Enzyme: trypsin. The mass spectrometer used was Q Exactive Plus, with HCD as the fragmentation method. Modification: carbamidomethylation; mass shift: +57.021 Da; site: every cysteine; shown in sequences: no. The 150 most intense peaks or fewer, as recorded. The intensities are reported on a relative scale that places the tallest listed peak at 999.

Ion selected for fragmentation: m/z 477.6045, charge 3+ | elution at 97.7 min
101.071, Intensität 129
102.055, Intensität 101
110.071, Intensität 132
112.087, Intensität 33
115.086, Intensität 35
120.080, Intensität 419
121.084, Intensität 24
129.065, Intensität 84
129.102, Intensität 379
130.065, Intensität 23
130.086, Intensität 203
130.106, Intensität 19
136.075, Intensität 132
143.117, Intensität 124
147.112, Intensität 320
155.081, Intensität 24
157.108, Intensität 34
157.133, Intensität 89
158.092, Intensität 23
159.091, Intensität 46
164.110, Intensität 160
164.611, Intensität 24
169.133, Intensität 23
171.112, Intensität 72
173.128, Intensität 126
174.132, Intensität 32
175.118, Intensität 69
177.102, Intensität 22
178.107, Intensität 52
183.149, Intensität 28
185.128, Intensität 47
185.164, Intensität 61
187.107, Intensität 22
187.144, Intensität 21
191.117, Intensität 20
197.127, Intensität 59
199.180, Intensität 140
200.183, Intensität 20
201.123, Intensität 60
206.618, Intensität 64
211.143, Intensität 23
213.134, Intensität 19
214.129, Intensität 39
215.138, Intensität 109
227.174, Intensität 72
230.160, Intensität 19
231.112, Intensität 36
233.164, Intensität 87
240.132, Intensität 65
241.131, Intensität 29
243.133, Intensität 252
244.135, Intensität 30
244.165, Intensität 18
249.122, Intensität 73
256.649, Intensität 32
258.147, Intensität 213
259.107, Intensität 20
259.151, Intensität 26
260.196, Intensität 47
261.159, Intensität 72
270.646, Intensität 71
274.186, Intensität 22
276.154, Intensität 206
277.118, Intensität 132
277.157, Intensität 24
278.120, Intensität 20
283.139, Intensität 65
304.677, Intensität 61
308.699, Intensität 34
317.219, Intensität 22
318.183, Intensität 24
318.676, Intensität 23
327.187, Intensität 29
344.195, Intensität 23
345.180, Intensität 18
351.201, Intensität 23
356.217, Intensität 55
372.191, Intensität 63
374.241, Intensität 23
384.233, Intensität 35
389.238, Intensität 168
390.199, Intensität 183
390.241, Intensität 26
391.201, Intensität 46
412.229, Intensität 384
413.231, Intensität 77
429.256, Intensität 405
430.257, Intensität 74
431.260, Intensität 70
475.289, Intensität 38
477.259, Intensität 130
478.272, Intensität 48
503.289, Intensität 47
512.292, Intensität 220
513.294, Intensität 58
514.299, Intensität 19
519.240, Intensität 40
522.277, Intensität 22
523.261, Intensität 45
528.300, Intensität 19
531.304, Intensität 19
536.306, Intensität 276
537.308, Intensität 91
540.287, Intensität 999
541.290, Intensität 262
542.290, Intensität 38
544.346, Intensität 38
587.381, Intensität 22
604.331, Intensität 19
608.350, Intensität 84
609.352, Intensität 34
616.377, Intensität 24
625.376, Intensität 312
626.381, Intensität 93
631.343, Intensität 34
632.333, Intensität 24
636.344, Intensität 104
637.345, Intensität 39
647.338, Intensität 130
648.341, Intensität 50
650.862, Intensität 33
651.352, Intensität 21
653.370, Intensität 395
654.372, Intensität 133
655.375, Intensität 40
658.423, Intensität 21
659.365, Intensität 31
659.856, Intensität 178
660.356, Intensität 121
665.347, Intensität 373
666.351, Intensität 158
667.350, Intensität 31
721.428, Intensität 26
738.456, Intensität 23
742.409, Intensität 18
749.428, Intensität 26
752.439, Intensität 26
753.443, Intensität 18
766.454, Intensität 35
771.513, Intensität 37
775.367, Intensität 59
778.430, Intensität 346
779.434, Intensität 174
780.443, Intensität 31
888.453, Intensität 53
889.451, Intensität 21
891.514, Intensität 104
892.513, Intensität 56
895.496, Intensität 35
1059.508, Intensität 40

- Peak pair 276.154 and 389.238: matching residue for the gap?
  A gap of 113.084 fits leucine or isoleucine (L/I), residue mass 113.084.

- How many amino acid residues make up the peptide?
  It contains 12 residues.

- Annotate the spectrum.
  y1 +K: 147.11
y2 +E: 276.15
y3 +L: 389.24
y4 +F: 536.31
y5 +E: 665.35
y6 +L: 778.43
y7 +L: 891.51
b3(2+) +RTP: 178.11
b4 +G: 412.23
b4(2+): 206.62
b5 +Q: 540.29
b5(2+): 270.65
b6 +L: 653.37
b6(2+): 327.19
b7 +L: 766.45
b8 +E: 895.50
y1-H2O: 129.10
y1-NH3: 130.09
y2-H2O: 258.15
y5-H2O: 647.34
b2-NH3: 241.13
b5-H2O: 522.28
b5-NH3: 523.26
b6-NH3: 636.34
b6-H2O(2+): 318.18
b6-NH3(2+): 318.68
b7-NH3: 749.43
a2: 230.16
a4: 384.23
a5: 512.29
a6: 625.38
a7: 738.46
internal-PG: 155.08
internal-LL-CO: 199.18
internal-LE-CO: 215.14
internal-LL: 227.17
internal-FL-CO: 233.16
internal-LE: 243.13
internal-EF-CO: 249.12
internal-EF-H2O: 259.11
internal-FL: 261.16
internal-EF: 277.12
internal-PGQ: 283.14
internal-LLE: 356.22
internal-LEF-H2O: 372.19
internal-LEF: 390.20
internal-EFLE: 519.24
imm. Q: 101.07
imm. E: 102.06
imm. R-NH3: 112.09
imm. F: 120.08
imm. F+i: 121.08
y1-H2O+i: 130.11
internal-LL-CO+i: 200.18
internal-LE+i: 244.14
y2-H2O+i: 259.15
y2+i: 277.16
internal-EF+i: 278.12
y3+i: 390.24
internal-LEF+i: 391.20
b4+i: 413.23
a5+i: 513.29
a5+2i: 514.30
y4+i: 537.31
b5+i: 541.29
b5+2i: 542.29
a6+i: 626.38
b6-NH3+i: 637.35
y5-H2O+i: 648.34
b6+i: 654.37
b6+2i: 655.38
y5+i: 666.35
y5+2i: 667.35
y6+i: 779.43
y6+2i: 780.44
y7+i: 892.51

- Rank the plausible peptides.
  1. RTPGQLLEFLEK - almost certain, 99%